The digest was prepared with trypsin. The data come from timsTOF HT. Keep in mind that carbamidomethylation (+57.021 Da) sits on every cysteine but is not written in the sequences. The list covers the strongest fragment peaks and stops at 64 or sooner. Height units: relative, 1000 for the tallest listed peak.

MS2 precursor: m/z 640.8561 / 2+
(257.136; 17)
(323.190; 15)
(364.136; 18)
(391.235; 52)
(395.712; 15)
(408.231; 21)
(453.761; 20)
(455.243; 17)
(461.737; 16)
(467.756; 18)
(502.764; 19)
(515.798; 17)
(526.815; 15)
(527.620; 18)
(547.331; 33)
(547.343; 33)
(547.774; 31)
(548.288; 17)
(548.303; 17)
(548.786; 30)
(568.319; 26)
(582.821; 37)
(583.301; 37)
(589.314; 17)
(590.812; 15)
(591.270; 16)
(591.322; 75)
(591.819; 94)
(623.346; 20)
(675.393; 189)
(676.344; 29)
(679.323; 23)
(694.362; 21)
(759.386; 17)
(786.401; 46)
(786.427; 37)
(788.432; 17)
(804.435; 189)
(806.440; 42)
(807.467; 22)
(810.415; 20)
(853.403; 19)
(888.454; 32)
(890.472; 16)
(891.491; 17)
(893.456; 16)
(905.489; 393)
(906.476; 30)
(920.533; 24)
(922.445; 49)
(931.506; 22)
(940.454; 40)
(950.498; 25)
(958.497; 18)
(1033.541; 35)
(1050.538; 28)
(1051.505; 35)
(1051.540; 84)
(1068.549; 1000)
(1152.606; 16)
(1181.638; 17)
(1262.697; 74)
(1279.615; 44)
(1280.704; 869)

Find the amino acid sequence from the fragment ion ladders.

The neutral mass calculated from the precursor m/z 640.8561 and charge 2+ is 1279.698 Da.

Beginning at water plus a proton (19.018), read the y ions from the C-terminus:
y? 391.235: +372.217 = residues not identified by this step
y? 547.331: +156.096 = R
y? 675.393: +128.062 = Q
y? 804.435: +129.042 = E
y? 905.489: +101.054 = T
y? 1068.549: +163.060 = Y
y? 1181.638: +113.089 = L/I
Going from the last y ion to the whole peptide (MH+): 99.07 = V

Together the steps give VLYTEQR<gap 372.217>, with each open stretch written as its mass. I and L are not distinguished.

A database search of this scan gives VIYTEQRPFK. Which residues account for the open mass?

Gap 372.217 -> PFK (372.216)
Calculated mass 1279.692 Da; observed 1279.698 Da.

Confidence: 0.99
Peak identities:
391.24  y3
547.33  y4
591.32  y9 2+
591.82  y9 2+ M+1
675.39  y5
786.43  y6-H2O
804.44  y6
888.45  y7-NH3
890.47  b7
905.49  y7
1050.54  y8-H2O
1051.51  y8-NH3
1068.55  y8
1181.64  y9
1280.70  precursor